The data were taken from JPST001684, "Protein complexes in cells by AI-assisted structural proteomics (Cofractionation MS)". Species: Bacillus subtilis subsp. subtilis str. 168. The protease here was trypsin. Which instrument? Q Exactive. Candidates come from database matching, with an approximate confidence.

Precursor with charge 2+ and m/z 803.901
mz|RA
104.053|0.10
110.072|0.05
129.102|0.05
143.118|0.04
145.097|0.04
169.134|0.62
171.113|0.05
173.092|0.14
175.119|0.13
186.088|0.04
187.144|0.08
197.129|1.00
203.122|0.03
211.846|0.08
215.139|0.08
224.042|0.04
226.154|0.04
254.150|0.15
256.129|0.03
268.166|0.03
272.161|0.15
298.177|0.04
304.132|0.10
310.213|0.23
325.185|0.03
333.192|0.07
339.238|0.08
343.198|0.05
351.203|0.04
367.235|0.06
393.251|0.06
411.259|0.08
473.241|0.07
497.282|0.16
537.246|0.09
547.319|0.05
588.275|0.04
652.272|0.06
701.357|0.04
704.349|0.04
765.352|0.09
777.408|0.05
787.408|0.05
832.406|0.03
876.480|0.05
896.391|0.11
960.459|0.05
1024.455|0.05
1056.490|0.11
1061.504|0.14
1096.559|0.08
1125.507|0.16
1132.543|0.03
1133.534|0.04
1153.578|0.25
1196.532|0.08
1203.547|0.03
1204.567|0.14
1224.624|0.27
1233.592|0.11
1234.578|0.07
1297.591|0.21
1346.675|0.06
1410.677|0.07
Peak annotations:
104.053 Imm-M
145.097 int(TA-CO)
169.134 a2
173.092 int(TA)
175.119 y1
187.144 int(IT-CO)
197.129 b2
215.139 int(IT)
310.213 b3
393.251 b4-H2O
411.259 b4
537.246 y4
588.275 y5-CH4SO
652.272 y5
701.357 y6-CH4SO
765.352 y6
896.391 y7
960.459 y8-CH4SO
1024.455 y8
1061.504 y9-CH4SO
1125.507 y9
1132.543 y10-CH4SO
1196.532 y10
1233.592 y11-CH4SO
1297.591 y11
1346.675 y12-CH4SO
1410.677 y12
Ranking:
1) PVITATQMLDSM(ox)QR | 99%
Modified residues: oxidation on M12
Calculated monoisotopic mass: 1605.7855 Da
Backbone bonds with an ion: 10 of 13
Protein match: Pyruvate kinase (pyk, P80885)
Taxon: Bacillus subtilis
Precursor neutral mass: 1605.787 Da
Residues whose order the peaks leave open: P1-V2, S11-Q13